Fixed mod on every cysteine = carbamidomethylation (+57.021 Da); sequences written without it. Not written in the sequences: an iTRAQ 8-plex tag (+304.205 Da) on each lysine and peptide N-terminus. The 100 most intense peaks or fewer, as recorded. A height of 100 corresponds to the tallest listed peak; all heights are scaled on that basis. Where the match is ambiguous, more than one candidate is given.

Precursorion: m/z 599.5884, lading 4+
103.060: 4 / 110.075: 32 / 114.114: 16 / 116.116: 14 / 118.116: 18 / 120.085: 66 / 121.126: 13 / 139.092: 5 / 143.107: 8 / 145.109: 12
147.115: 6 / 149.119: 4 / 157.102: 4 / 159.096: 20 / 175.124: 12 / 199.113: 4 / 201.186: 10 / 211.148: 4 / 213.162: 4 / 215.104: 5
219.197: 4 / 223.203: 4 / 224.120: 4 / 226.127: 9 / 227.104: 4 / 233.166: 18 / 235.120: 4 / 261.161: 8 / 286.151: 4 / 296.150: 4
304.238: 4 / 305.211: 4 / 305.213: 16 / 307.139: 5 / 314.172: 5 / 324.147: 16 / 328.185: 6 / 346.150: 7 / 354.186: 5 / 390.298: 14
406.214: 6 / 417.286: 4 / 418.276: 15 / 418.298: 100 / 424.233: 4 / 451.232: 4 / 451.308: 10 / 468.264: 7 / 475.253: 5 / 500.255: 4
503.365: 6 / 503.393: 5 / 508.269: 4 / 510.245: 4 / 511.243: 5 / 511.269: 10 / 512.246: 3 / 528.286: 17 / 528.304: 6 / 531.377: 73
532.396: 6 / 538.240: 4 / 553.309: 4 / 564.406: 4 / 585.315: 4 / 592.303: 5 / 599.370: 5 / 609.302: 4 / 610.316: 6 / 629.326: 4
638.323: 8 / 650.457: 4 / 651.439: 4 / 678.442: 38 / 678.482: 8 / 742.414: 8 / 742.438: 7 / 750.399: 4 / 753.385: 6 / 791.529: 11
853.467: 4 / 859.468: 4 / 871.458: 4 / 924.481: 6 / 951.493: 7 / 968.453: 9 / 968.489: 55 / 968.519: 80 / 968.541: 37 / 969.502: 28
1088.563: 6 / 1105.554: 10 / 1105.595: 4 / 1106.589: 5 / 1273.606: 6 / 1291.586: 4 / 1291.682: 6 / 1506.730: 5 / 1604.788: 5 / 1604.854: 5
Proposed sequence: LIFIVDVWHPELTPQQR
Match confidence: 99%
Chemical formula: C106[13C]7H175N28[15N]O28; Calculated mass: 2394.3367 Da; Error: -5.1 ppm; Intensity explained: 44%; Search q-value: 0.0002; Protein: Aspartate beta-hydroxylase (ASPH, A0ABI7WJA8); Position in protein: 756-772; Taxon: Felis catus; Neutral mass: 2394.324 Da
Labelled peaks: 114.114 [reporter], 116.116 [reporter], 118.116 [reporter], 235.120 [int HP], 286.151 [y2-NH3], 305.211 [intact tag], 314.172 [int VDV], 328.185 [int IVD], 390.298 [a1], 418.298 [b1], 475.253 [int FIVD], 503.393 [a2], 511.269 [y4-NH3], 528.286 [y4], 531.377 [b2], 538.240 [int DVWH], 629.326 [y5], 650.457 [a3], 678.442 [b3], 742.414 [y6], 753.385 [y12 2+], 791.529 [b4], 853.467 [y7-H2O], 859.468 [y14 2+], 871.458 [y7], 924.481 [y15-NH3 2+], 951.493 [y8-NH3], 968.519 [y8], 1088.563 [y9-NH3], 1105.595 [y9], 1106.589 [y9 13C], 1604.788 [y13]

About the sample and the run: The sample was obtained from Felis catus. Tissue lysed in urea/thiourea, trypsin digestion, 8-plex iTRAQ labelling, SCX into 20 fractions, nanoLC on C18, TripleTOF 5600 data-dependent acquisition. Sample conditions: time: 7 days post-infection. Cleaved with trypsin. Acquisition was done on TripleTOF 5600.